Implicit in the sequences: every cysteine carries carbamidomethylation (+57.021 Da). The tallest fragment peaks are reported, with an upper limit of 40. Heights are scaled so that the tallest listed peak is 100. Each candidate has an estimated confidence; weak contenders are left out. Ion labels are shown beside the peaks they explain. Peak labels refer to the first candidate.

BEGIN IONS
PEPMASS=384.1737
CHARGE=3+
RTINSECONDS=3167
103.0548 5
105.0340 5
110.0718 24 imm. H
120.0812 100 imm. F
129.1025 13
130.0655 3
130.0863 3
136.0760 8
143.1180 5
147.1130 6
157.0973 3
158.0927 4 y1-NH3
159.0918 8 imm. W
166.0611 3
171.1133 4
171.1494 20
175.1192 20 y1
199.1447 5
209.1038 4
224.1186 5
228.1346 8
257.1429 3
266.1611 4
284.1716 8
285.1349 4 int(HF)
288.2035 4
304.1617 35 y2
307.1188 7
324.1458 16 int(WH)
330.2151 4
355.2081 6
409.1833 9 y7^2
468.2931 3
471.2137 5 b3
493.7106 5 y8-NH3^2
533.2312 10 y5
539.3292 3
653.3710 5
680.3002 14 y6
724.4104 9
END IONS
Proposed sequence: FWHFGGN[+0.9840]ER (0.99)
PTMs: deamidation on N7 | Molecular formula: C54H67N15O14 | Calculated mass: 1149.4992 Da | Intensity explained: 62% | Protein: Glycine N-acyltransferase (GLYAT, Q6IB77) | Taxon: Homo sapiens | Stretches of unproven order: F1-W2, G5-N7

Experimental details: Sampled organism(s): Homo sapiens. Recorded for this sample: material: liver tissue; method: LC-MS/MS, Q Exactive HF. The digest was prepared with trypsin. Ions fragmented via HCD.